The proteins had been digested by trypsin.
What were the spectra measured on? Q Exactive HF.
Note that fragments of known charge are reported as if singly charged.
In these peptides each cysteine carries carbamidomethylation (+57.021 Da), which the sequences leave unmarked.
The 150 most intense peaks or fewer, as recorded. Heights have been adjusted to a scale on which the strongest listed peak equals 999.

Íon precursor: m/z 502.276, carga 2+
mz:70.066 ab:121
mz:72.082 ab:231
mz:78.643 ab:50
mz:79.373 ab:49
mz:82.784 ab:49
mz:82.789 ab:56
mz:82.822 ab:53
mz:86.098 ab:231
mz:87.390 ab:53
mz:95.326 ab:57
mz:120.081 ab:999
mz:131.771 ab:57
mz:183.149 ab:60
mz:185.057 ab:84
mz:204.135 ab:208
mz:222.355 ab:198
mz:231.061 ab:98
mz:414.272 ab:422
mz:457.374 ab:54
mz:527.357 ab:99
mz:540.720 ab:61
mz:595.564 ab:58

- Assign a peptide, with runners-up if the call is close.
  DDFVIPIGK [99%]

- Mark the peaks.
  70.066 imm(P), 72.082 imm(V), 86.098 imm(L/I), 120.081 imm(F), 204.135 y2, 231.061 b2, 414.272 y4, 527.357 y5

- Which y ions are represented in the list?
  y2, y4 and y5.